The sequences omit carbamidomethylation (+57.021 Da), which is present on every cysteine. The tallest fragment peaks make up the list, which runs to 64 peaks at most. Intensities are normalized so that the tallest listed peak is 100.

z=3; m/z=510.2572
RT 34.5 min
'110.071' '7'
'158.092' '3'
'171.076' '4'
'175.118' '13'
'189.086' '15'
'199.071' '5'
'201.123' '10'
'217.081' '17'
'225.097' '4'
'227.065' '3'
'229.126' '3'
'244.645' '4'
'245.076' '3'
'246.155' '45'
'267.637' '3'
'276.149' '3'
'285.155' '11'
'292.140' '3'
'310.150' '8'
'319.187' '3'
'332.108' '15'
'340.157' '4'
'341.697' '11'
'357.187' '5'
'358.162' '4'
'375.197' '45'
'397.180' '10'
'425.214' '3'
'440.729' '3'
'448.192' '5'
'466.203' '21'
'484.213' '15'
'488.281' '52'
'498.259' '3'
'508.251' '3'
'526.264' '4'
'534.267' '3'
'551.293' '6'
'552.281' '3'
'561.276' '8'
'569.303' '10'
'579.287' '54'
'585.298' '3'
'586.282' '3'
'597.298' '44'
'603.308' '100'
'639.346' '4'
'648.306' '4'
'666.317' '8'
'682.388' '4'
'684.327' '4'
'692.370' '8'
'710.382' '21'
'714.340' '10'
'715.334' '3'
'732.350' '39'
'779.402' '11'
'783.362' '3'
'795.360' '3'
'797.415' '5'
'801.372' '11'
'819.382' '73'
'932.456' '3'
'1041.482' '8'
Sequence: ATHSSLLSEDLEAR
Confidence in the match: firm
Modified residues: none
Formula: C63H105N19O25
Mass error: -2.0 ppm
Backbone bonds with an ion: 11 of 13
Assigned peaks:
  110.07 immonium H
  158.09 y1-NH3
  175.12 y1
  189.09 int(SE-CO)
  199.07 int(SE-H2O)
  201.12 int(SL)
  217.08 int(SE)
  225.10 int(HS)
  227.07 int(ED-H2O)
  229.13 y2-NH3
  244.65 y4++
  245.08 int(ED)
  246.16 y2
  292.14 b3-H2O
  310.15 b3
  332.11 int(SED)
  357.19 y3-H2O
  358.16 y6-NH3++
  375.20 y3
  397.18 b4
  425.21 int(HSSL)
  466.20 b5-H2O
  484.21 b5
  488.28 y4
  569.30 a6
  579.29 b6-H2O
  585.30 y5-H2O
  586.28 y5-NH3
  597.30 b6
  603.31 y5
  682.39 a7
  692.37 b7-H2O
  710.38 b7
  714.34 y6-H2O
  732.35 y6
  779.40 b8-H2O
  797.42 b8
  801.37 y7-H2O
  819.38 y7
  1041.48 b10

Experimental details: Recorded for this sample: run type: standard. Fragmentation mode: HCD. Source: synthetic peptides.